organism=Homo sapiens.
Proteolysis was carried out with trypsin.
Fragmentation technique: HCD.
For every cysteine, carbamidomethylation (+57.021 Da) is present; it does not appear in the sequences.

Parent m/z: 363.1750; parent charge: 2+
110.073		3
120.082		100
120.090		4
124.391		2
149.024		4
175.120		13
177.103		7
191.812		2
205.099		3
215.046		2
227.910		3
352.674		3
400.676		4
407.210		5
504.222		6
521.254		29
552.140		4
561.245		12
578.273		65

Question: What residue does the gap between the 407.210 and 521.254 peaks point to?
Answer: It works out to 114.044, which fits asparagine (N) (residue mass 114.043).

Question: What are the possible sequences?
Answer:
#1 FGNMTR | 0.95

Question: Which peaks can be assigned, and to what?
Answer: imm F = 120.082 | y1 = 175.120 | a2 = 177.103 | b2 = 205.099 | y3 = 407.210 | y4-17 = 504.222 | y4 = 521.254 | y5-17 = 561.245 | y5 = 578.273

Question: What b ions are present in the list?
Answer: b2.

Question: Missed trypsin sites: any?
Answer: Zero.

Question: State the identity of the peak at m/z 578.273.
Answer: The ion y5 accounts for m/z 578.273: the last 5 residues (GNMTR), charge 1+.

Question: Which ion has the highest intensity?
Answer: The peak at m/z 120.082 is imm F: the immonium ion of phenylalanine.